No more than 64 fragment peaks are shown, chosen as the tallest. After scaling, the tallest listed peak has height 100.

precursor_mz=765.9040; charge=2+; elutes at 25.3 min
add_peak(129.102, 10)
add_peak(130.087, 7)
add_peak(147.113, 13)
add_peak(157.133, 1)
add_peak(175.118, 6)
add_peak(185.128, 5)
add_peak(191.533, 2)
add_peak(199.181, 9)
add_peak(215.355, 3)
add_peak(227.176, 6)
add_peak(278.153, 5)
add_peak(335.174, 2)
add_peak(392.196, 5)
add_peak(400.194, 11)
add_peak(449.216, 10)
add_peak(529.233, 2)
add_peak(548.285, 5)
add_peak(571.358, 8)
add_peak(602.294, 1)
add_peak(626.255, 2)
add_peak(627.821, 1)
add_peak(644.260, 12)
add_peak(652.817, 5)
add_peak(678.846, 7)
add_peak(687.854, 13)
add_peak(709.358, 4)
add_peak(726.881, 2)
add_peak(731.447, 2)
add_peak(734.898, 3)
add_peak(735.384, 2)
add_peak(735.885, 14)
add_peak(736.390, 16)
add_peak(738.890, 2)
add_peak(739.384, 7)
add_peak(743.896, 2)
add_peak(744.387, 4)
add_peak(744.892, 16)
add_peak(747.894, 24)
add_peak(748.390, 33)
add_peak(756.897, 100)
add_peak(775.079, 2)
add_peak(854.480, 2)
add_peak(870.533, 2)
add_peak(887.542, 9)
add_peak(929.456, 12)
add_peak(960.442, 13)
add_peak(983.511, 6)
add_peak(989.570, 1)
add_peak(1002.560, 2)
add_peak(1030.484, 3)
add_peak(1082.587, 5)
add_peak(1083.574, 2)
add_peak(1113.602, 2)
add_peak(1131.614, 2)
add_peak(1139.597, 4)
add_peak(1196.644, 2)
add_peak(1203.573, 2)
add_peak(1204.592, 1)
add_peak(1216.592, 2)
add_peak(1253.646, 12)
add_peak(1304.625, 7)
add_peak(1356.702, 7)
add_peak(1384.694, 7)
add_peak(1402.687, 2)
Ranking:
1) LLTSRPGEEVGGGMK	confident, 99%
Modifications: none
Formula: C64H111N19O22S
Calculated mass: 1529.7872 Da
Precursor mass error: +4.1 ppm
Explained intensity: 51%
Cleavages seen: 11 of 14
Protein match: Uncharacterized protein (FRAAL6510, Q0RBQ1)
Organism: Frankia alni
Peak annotations: y1+ +K = 147.11, y2+ +M = 278.15, y3+ +G = 335.17, y4+ +G = 392.20, y5+ +G = 449.22, y6+ +V = 548.29, y10+ = 960.44, y12+ +SR = 1203.57, y12++ = 602.29, y13+ +T = 1304.63, y13++ = 652.82, y14++ +L = 709.36, b2+ +LL = 227.18, b5+ +TSR = 571.36, b8+ +PGE = 854.48, b9+ +E = 983.51, b10+ +V = 1082.59, b11+ +G = 1139.60, b12+ +G = 1196.64, b13+ +G = 1253.65, b14+ +M = 1384.69, y1-H2O+ = 129.10, y1-NH3+ = 130.09, a2+ = 199.18, prec-H2O++ = 756.90

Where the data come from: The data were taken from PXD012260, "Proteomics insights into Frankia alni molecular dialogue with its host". The sample derives from Frankia alni ACN14a. Experimental condition: strain: ACN14a. The protein sample was treated with trypsin for digestion. The data come from Q Exactive.